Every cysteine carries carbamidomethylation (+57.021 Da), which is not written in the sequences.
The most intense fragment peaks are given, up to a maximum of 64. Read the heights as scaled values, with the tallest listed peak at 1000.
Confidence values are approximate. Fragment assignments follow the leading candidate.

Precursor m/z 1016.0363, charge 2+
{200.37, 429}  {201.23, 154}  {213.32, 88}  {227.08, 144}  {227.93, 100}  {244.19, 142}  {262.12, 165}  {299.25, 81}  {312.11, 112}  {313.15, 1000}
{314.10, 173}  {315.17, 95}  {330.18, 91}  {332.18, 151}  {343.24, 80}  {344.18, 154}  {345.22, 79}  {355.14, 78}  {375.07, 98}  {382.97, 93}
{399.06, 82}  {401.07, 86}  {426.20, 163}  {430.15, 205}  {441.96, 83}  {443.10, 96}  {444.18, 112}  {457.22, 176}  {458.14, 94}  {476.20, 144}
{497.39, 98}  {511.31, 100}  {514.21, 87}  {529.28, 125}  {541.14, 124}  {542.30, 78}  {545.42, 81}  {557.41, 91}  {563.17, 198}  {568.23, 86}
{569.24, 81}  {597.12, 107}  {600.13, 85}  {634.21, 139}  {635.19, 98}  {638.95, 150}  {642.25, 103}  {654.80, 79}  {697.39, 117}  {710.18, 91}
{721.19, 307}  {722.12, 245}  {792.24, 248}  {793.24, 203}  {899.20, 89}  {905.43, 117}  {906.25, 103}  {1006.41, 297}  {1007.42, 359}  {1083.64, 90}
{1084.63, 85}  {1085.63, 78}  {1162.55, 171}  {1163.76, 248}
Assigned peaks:
200.37: b2
262.12: y2
313.15: b3
375.07: y3
426.20: b4
476.20: y4
541.14: b5
563.17: y5
634.21: y6
638.95: y13++
721.19: y7
792.24: y8
905.43: y9
1006.41: y10
1162.55: y12
Peptide matches:
- AQIIDDVNGVTLASASTLDK, probability 99%
Precursor mass error: +2.4 ppm; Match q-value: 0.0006; Source protein: Large ribosomal subunit protein uL18 (rplR, P46899); Position in protein: 42-61; Protein's organism: Bacillus subtilis; Specificity: one end was not made by the enzyme; Residues the ladder does not order: A1-Q2, D6-V7, G9-V10, D19-K20

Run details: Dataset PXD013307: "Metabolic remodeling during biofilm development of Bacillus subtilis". The sample under study is from Bacillus subtilis subsp. subtilis NCIB 3610 = ATCC 6051 = DSM 10. Experimental condition: strain: NCIB 3610; material: pellicle biofilm cells; time: 28 h. The proteins underwent trypsin digestion. Fragmented using HCD. Fragment masses are of low resolution, good to about 0.5 m/z.